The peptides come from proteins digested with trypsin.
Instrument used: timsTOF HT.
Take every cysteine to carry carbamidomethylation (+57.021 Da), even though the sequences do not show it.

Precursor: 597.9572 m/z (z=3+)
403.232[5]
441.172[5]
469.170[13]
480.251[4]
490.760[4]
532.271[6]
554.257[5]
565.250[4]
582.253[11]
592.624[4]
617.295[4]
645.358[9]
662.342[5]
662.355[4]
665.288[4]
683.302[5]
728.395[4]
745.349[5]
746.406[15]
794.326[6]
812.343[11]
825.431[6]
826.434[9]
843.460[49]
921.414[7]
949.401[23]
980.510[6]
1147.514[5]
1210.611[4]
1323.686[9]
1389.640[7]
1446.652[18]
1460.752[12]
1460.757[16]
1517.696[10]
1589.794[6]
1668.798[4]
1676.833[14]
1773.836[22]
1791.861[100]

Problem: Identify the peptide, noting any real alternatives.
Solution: DSEHLTEHPTLEGAQK
Conf.: confident
Other candidates: nothing close

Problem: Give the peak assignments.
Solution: 403.232 y4; 441.172 a4; 469.170 b4; 490.760 y9^2+; 532.271 y5; 554.257 a5; 565.250 b10-H2O^2+; 582.253 b5; 645.358 y6; 662.342 y12^2+; 665.288 b6-H2O; 683.302 b6; 728.395 y7-H2O; 746.406 y7; 794.326 b7-H2O; 812.343 b7; 826.434 y8-NH3; 843.460 y8; 921.414 a8; 949.401 b8; 980.510 y9; 1147.514 b10; 1210.611 y11; 1323.686 y12; 1389.640 b12; 1446.652 b13; 1460.752 y13; 1517.696 b14; 1589.794 y14; 1676.833 y15; 1791.861 precursor

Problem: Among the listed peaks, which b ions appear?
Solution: b4, b5, b6, b7, b8, b10, b12, b13 and b14.

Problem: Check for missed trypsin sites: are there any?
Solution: No site was missed.

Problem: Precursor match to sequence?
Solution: That is an error of +3.5 ppm, since the calculated m/z is 597.9551.